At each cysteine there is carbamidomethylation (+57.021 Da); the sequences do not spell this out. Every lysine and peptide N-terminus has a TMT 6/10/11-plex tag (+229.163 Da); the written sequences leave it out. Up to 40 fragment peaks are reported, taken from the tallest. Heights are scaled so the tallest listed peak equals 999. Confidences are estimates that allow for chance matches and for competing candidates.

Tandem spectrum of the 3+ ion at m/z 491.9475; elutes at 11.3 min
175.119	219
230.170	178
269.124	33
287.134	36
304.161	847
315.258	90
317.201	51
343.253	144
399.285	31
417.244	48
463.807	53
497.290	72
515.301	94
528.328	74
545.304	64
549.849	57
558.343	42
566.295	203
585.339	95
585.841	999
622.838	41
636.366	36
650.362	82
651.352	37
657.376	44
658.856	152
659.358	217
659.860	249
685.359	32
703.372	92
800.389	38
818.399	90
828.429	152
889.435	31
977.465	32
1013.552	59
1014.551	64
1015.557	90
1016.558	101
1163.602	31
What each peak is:
- 175.119: y(1)
- 304.161: y(2)
- 566.295: y(7)++
- 343.253: b(1)
- 399.285: b(3)++
- 463.807: b(4)++
- 528.328: b(5)++
- 585.841: b(6)++
- 650.362: b(7)++
- 287.134: y(2)-NH3
- 315.258: a(1)
- 828.429: PKEED internal
- 230.170: tag ion
Interpretation: LPKEEDER
Reliability: 99%
Next best: none
Precursor neutral mass: 1472.821 Da
Another precursor seems to contribute: SPTAADGTQLER, 3+, precursor 492.26. Ions: y(3) 417.244, b(3) 515.301, y(4) 545.304, b(5) 657.376, y(6) 703.372, y(7) 818.399, y(8) 889.435

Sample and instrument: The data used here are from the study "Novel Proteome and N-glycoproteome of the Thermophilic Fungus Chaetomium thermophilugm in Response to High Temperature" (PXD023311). The material is from Thermochaetoides thermophila. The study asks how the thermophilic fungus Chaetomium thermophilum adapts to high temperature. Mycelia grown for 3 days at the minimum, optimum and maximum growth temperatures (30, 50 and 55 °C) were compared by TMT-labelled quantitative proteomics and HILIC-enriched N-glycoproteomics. Recorded for this sample: strain: CGMCC 3.17990; material: mycelium; medium: CCM medium; time: 3 days growth; temperature: 30, 50 and 55 °C mixed in one TMT set; fraction: 5. Protein cleavage by trypsin. Fragment spectra were generated by HCD and measured on Q Exactive Plus.